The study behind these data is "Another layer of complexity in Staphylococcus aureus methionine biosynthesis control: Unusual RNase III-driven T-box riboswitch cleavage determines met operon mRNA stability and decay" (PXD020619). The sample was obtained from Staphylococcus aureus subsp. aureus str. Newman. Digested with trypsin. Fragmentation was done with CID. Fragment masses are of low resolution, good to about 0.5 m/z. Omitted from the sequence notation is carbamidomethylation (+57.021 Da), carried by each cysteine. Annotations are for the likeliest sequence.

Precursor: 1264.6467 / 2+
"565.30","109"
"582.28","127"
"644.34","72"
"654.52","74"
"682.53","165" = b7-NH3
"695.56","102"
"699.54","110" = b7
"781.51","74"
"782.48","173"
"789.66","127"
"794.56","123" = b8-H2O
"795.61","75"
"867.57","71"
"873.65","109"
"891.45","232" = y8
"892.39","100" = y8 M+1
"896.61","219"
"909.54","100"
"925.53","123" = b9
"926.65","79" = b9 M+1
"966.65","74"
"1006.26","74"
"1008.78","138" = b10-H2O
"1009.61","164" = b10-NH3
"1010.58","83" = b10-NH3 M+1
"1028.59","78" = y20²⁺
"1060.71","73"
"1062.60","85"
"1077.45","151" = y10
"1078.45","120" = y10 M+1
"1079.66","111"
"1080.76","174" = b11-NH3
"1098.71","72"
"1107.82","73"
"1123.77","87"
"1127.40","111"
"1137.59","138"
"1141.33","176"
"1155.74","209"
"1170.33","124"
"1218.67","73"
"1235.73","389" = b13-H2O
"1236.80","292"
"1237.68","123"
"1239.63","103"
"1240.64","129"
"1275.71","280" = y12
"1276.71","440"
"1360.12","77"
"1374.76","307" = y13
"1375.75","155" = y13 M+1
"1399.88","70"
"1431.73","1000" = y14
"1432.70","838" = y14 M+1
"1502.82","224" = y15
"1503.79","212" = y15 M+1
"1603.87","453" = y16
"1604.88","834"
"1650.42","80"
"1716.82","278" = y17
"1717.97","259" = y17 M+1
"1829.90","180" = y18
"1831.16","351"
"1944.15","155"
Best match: VSNGDLIIITAGVPTGETGTTNMMK(+8)
Probability: 0.90
Lower-ranked matches: none
Mods: a heavy SILAC label on K25
Elemental formula: C100[13C]6H182N26[15N]2O38S2
Mass error: +1.4 ppm
Explained intensity: 54%
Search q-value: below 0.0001
Species: Staphylococcus aureus